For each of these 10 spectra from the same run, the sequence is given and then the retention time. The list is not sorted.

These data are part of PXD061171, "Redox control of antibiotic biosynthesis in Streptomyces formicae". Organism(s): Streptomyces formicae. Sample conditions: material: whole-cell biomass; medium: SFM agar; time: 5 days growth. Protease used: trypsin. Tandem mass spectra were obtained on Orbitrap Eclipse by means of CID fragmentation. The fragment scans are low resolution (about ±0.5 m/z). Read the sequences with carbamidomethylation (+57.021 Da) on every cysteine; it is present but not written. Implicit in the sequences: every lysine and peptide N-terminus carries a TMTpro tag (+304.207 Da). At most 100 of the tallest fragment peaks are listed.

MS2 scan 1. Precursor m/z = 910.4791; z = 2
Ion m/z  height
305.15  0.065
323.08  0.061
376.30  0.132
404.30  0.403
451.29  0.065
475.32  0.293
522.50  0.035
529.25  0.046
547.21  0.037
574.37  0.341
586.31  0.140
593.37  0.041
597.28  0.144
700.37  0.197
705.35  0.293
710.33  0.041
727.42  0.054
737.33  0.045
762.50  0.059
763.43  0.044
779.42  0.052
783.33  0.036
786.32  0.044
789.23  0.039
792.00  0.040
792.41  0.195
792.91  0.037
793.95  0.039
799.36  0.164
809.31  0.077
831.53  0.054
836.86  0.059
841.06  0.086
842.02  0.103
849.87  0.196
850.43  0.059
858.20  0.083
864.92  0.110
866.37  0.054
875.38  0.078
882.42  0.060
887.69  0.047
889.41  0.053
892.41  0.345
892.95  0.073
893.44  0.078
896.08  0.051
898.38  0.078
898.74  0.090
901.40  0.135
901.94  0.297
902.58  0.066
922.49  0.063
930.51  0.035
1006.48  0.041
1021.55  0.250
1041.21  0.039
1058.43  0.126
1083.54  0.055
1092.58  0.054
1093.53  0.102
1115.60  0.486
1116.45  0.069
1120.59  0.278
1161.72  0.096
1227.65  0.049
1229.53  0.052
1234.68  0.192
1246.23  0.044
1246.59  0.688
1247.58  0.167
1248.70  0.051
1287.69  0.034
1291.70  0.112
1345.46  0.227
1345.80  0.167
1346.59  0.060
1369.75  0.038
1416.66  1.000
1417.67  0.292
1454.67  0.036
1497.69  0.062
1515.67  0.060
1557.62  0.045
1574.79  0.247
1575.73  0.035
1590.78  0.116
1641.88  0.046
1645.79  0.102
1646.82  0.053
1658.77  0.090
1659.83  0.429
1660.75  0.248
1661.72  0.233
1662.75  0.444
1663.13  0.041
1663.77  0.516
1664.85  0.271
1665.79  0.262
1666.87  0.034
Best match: VAVMGCVVNGPGEAR (secure, 99%)
Annotation: 376.30 a1; 404.30 b1; 475.32 b2; 529.25 y5; 574.37 b3; 586.31 y6; 700.37 y7; 705.35 b4; 762.50 b5; 799.36 y8; 898.38 y9; 901.40 precursor-H2O^2; 922.49 b6; 1021.55 b7; 1058.43 y10; 1092.58 a8; 1115.60 y11; 1116.45 y11 isotope; 1120.59 b8; 1229.53 y12-NH3; 1234.68 b9; 1246.59 y12; 1247.58 y12 isotope; 1291.70 b10; 1345.80 y13; 1416.66 y14; 1417.67 y14 isotope; 1574.79 b13; 1575.73 b13 isotope; 1645.79 b14; 1646.82 b14 isotope
tR = 67.3 min

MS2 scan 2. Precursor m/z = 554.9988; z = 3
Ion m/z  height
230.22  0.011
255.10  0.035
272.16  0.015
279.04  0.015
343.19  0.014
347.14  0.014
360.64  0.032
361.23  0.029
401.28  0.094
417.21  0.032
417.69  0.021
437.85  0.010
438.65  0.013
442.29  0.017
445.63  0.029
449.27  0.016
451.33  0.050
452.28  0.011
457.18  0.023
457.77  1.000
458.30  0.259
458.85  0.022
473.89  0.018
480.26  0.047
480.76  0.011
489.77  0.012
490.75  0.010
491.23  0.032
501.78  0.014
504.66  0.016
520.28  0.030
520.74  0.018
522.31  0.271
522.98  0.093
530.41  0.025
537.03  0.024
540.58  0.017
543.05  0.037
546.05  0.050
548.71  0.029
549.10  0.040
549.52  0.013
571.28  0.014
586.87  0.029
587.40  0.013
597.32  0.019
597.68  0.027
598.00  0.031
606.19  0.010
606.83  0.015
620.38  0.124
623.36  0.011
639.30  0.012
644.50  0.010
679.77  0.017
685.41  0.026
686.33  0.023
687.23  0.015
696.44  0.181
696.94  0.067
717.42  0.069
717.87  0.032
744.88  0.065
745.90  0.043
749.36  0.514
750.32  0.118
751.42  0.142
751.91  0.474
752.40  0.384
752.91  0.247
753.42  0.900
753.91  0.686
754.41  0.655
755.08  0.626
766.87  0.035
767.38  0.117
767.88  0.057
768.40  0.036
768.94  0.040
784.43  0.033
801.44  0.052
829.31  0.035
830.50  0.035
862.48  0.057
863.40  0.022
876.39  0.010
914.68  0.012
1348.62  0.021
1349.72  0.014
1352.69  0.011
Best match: WEELPKPR (secure, 99%)
Annotation: 255.10 y2-NH3; 401.28 y4^2; 457.77 y5^2; 480.26 b5^2; 491.23 b1; 522.31 y6^2; 549.10 precursor-H2O^3; 586.87 y7^2; 620.38 b2; 696.44 b6^2; 744.88 b7^2; 749.36 b3; 750.32 b3 isotope; 801.44 y4; 862.48 b4; 863.40 b4 isotope
tR = 65.0 min

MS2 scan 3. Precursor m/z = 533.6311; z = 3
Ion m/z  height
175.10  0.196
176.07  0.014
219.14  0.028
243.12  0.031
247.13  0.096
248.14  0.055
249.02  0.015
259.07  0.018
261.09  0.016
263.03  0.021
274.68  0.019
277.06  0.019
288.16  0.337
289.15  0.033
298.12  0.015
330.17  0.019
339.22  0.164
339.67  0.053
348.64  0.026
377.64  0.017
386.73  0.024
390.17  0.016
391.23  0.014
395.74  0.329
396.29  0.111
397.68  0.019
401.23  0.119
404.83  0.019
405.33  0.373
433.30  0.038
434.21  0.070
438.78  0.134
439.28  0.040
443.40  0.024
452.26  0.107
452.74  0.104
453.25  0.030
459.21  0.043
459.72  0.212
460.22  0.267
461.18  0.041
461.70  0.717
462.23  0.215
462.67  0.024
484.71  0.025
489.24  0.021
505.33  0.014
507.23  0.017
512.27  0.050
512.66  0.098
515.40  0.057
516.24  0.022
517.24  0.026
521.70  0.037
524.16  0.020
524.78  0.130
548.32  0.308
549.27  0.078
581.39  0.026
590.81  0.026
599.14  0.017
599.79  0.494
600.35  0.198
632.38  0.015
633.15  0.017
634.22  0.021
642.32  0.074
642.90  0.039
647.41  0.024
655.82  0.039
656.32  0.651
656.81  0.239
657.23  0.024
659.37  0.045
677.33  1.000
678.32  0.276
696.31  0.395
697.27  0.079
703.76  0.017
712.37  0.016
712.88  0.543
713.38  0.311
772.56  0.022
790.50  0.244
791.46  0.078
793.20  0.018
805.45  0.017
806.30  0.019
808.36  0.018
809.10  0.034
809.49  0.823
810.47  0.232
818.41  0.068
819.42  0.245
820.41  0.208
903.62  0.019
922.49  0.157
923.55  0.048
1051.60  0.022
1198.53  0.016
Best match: EFDLLEM(ox)LLR (secure, 99%)
Annotation: 175.10 y1; 288.16 y2; 339.22 y5^2; 386.73 y6-H2O^2; 395.74 y6^2; 401.23 y3; 405.33 b4^2; 434.21 b1; 452.26 y7^2; 461.70 b5^2; 517.24 b6-H2O^2; 548.32 y4; 549.27 y4 isotope; 581.39 b2; 590.81 b7-H2O^2; 599.79 b7^2; 647.41 b8-H2O^2; 656.32 b8^2; 659.37 y5-H2O; 677.33 y5; 696.31 b3; 697.27 b3 isotope; 712.88 b9^2; 790.50 y6; 809.49 b4; 810.47 b4 isotope; 922.49 b5; 923.55 b5 isotope; 1051.60 b6; 1198.53 b7
tR = 108.1 min

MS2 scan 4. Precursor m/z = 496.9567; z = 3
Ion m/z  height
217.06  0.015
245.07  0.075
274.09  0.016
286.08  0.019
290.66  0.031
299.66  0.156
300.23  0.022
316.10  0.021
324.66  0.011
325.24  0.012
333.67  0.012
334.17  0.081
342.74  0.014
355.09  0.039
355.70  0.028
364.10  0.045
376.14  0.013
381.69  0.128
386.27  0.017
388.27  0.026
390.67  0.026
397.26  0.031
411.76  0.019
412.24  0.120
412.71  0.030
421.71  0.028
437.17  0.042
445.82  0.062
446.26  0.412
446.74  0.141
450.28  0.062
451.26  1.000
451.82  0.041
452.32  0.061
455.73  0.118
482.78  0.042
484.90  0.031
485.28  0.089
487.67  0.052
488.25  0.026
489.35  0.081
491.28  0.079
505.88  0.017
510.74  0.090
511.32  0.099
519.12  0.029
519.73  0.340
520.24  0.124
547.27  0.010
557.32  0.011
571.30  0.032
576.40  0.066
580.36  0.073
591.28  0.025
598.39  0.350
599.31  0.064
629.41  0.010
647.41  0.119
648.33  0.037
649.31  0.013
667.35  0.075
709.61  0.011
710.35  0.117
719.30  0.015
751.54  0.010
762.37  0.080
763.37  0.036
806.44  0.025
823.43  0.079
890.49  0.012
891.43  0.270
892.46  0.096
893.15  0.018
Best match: ALSADEFK (secure, 99%)
Annotation: 299.66 y2^2; 381.69 b5^2; 421.71 y4^2; 446.26 b6^2; 451.26 y1; 489.35 b2; 510.74 b7-H2O^2; 519.73 b7^2; 576.40 b3; 580.36 y2-H2O; 598.39 y2; 599.31 y2 isotope; 647.41 b4; 648.33 b4 isotope; 710.35 y3-NH3; 762.37 b5; 763.37 b5 isotope; 891.43 b6; 892.46 b6 isotope
tR = 67.9 min

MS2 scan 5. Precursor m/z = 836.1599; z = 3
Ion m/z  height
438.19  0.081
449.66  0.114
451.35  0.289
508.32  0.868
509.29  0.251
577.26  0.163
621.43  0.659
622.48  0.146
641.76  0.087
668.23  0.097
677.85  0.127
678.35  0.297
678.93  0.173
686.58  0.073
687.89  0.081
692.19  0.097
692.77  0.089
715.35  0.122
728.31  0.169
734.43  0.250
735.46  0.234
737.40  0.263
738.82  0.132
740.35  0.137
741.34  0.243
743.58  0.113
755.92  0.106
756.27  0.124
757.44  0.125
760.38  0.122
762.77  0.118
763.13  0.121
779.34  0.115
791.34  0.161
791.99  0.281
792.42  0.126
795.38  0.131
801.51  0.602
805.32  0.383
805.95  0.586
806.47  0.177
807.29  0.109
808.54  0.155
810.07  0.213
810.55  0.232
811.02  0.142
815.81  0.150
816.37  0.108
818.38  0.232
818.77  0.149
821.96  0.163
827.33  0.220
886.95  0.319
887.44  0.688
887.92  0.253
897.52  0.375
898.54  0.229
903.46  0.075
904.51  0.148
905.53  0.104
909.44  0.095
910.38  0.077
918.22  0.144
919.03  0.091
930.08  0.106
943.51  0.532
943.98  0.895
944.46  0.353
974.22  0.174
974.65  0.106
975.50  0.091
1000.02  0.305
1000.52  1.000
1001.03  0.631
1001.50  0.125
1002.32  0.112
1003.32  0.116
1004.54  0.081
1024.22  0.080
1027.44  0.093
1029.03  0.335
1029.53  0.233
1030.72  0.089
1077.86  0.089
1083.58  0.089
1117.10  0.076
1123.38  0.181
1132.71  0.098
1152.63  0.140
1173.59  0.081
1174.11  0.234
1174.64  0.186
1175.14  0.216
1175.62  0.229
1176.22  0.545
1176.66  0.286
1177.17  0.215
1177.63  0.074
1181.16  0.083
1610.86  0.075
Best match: RPLPEGPTPGFGVYLLGK (secure, 99%)
Annotation: 451.35 y1; 508.32 y2; 509.29 y2 isotope; 621.43 y3; 622.48 y3 isotope; 678.35 y10^2; 728.31 y11^2; 734.43 y4; 755.92 b12^2; 805.32 y13^2 or b13^2; 887.44 b14^2; 897.52 y5 or b5; 943.98 b15^2; 1000.52 b16^2; 1029.03 b17^2; 1152.63 b8
tR = 88.7 min

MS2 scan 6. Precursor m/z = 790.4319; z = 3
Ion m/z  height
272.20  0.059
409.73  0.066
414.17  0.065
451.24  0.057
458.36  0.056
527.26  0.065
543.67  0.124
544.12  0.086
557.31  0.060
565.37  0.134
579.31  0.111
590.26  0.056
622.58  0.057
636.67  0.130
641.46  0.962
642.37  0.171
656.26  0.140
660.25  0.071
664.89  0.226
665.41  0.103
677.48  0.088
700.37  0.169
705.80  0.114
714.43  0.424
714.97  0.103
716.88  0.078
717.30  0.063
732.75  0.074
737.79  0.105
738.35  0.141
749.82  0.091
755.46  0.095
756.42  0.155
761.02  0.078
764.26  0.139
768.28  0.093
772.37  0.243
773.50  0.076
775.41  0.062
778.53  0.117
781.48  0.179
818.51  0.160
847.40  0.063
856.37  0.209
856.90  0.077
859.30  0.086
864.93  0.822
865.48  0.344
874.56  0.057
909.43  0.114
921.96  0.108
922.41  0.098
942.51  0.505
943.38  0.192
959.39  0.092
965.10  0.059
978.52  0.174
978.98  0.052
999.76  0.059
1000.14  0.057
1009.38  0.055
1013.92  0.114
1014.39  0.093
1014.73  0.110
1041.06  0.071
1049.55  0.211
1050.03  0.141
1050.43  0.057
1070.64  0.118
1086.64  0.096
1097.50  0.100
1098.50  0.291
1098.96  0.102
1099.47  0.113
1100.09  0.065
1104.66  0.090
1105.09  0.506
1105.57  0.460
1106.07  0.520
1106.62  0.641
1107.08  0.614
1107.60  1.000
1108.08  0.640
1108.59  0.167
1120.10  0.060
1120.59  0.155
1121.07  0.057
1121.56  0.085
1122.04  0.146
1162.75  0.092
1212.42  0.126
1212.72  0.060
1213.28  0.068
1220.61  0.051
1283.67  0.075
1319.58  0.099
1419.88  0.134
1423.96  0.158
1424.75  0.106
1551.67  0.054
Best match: RIPFPGNANGVWDNLAAPR (secure, 99%)
Annotation: 272.20 y2; 409.73 b4^2; 414.17 y4; 458.36 b5^2; 527.26 y5; 544.12 b7^2; 557.31 b2-NH3; 579.31 b8^2; 636.67 b9^2; 641.46 y6; 664.89 b10^2; 714.43 b11^2; 738.35 y7-H2O; 756.42 y7; 818.51 b4; 864.93 b13^2; 921.96 b14^2; 942.51 y8; 943.38 y8 isotope; 978.52 b15^2; 1013.92 b16^2; 1049.55 b17^2; 1086.64 b7; 1098.50 y10; 1212.72 y11; 1283.67 y12; 1551.67 y15
tR = 80.4 min

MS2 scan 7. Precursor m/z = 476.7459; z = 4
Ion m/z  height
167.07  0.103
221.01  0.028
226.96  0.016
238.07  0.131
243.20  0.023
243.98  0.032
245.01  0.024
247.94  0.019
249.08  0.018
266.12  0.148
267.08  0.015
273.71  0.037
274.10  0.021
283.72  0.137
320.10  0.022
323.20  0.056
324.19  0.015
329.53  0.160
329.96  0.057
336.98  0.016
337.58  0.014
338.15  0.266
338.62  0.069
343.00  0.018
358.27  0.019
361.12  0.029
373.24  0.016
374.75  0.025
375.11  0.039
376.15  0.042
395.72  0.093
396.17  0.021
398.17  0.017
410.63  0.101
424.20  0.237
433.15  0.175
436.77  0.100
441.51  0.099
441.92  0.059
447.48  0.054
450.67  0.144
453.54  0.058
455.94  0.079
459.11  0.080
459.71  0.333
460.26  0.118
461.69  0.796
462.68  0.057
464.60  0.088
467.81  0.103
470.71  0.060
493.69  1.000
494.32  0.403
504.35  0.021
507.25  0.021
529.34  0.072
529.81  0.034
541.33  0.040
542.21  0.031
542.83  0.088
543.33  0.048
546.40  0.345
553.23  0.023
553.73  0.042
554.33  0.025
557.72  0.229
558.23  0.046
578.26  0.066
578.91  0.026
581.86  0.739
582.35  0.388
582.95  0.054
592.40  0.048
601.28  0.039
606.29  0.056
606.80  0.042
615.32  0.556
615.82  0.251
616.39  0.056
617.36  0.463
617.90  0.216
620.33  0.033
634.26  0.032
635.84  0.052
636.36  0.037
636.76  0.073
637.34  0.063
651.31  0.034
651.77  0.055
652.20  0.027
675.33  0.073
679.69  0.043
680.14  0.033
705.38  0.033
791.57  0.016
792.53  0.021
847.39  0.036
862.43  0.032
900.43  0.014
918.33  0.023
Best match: QLEDGAPPYYHPGR (secure, 99%)
Annotation: 395.72 b4^2; 410.63 y11^3; 433.15 b1; 493.69 y8^2; 546.40 b2; 557.72 y10^2; 615.32 y11^2; 675.33 b3; 792.53 y6; 847.39 b5
tR = 54.4 min

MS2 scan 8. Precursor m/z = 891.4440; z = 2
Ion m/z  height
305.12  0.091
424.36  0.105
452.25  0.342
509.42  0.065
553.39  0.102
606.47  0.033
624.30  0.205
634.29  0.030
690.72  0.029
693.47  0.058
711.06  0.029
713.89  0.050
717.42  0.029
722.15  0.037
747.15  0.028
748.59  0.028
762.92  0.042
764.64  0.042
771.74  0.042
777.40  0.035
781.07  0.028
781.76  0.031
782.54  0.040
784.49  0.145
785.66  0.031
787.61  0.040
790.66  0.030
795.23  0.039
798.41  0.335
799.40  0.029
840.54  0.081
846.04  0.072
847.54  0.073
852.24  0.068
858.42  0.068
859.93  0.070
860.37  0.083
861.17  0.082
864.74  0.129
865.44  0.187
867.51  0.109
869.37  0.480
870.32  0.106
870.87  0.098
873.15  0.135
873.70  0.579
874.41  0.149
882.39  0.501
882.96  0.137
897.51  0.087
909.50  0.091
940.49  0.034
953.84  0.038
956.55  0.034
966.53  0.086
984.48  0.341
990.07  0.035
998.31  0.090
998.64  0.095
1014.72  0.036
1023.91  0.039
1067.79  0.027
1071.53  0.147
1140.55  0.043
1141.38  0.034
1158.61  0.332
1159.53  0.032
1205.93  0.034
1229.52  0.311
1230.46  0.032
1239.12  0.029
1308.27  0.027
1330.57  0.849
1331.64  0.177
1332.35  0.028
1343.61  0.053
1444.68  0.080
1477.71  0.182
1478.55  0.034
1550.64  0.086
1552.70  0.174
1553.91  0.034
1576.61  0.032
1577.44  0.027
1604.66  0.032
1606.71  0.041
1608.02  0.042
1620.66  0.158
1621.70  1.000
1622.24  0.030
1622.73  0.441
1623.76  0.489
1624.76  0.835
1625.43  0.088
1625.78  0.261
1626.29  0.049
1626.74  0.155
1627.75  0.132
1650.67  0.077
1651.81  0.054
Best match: FTACTVSSGQTYR (secure, 99%)
Annotation: 424.36 a1; 452.25 b1; 553.39 b2; 624.30 y5 or b3; 784.49 b4; 785.66 b4 isotope; 798.41 y7; 799.40 y7 isotope; 867.51 b5-H2O; 882.39 precursor-H2O^2; 897.51 y8; 956.55 a6; 966.53 b6-H2O; 984.48 b6; 998.64 y9; 1071.53 b7; 1158.61 b8 or y10; 1229.52 y11; 1230.46 y11 isotope; 1330.57 y12; 1331.64 y12 isotope; 1343.61 b10; 1444.68 b11
tR = 56.7 min

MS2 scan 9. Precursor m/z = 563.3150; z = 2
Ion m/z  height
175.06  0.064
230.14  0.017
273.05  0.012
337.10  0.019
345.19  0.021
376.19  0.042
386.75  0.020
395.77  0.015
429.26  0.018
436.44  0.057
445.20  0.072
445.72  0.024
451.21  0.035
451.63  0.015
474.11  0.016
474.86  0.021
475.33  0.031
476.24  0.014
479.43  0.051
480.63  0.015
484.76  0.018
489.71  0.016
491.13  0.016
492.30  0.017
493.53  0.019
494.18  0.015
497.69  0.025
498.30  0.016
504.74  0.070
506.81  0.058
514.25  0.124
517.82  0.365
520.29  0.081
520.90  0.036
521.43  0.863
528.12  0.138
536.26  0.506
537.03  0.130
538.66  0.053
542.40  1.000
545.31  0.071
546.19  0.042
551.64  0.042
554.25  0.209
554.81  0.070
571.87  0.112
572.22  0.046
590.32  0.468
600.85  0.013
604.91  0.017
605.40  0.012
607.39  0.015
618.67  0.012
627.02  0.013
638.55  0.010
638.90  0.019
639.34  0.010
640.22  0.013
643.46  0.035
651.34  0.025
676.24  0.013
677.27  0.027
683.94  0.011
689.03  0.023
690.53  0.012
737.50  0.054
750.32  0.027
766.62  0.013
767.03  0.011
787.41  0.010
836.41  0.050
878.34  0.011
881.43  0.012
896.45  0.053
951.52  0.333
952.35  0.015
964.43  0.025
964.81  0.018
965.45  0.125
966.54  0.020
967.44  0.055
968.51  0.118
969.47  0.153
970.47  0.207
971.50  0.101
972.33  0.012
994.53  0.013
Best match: AVDFVDR (secure, 99%)
Annotation: 175.06 y1; 376.19 b1; 475.33 b2; 536.26 y4; 554.25 precursor-H2O^2; 572.22 b3-H2O; 590.32 b3; 651.34 y5; 737.50 b4; 750.32 y6; 836.41 b5; 951.52 b6; 952.35 b6 isotope
tR = 60.3 min

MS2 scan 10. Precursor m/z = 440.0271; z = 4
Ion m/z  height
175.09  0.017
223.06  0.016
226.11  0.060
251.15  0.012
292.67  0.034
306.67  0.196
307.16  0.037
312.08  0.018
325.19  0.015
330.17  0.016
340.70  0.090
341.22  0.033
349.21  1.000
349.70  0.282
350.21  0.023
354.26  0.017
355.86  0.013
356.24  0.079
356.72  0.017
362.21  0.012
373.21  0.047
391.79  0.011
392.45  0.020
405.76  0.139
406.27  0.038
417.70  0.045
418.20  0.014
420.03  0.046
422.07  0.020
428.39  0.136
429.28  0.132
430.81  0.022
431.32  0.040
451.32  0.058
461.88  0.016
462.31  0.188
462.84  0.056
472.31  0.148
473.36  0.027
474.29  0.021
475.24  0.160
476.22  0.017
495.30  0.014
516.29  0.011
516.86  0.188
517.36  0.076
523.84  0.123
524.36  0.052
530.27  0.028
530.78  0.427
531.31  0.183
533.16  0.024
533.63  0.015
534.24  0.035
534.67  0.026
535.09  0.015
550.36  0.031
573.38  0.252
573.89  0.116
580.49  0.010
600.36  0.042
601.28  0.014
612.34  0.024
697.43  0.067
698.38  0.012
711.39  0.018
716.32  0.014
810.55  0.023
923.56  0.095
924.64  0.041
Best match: GIHVVIHPQVVVR (secure, 99%)
Annotation: 306.67 b3^2; 340.70 y6-NH3^2 or y6-H2O^2; 349.21 y6^2; 373.21 y3; 405.76 b5^2; 417.70 y7^2; 428.39 y11^3; 462.31 b6^2; 472.31 y4; 473.36 y4 isotope; 475.24 b2; 476.22 b2 isotope; 523.84 y9^2; 530.78 b7^2; 573.38 y10^2; 600.36 y5; 601.28 y5 isotope; 612.34 b3; 697.43 y6; 698.38 y6 isotope; 810.55 b5; 923.56 b6; 924.64 b6 isotope
tR = 60.3 min